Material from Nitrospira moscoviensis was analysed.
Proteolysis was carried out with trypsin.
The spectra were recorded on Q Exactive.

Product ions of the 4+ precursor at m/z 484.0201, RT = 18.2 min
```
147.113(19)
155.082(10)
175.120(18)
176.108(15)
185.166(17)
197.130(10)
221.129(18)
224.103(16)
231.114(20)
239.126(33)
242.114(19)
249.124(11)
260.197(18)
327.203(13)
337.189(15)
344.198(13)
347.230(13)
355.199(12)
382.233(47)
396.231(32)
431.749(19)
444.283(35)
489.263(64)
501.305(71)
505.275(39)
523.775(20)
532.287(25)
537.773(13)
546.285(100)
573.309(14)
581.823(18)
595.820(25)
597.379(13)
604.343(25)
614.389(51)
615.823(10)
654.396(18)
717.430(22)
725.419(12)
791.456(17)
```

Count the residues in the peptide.
Length: 18 residues.

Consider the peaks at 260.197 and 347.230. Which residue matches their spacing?
The gap amounts to 87.033; the matching residue is serine (S) at residue mass 87.032.

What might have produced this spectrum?
1. LVRVEGHADNVEIGPSLK | very strong

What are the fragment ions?
y1 at 147.113, GP internal at 155.082, a2 at 185.166, GPS-H2O internal at 224.103, GPS internal at 242.114, y2 at 260.197, y3 at 347.230, IGPS internal at 355.199, b7 2+ at 396.231, b8 2+ at 431.749, y4 at 444.283, b9 2+ at 489.263, y5 at 501.305, b10-NH3 2+ at 537.773, b10 2+ at 546.285, b11 2+ at 595.820, b5 at 597.379, y6 at 614.389, b6 at 654.396, y7-H2O at 725.419, b7 at 791.456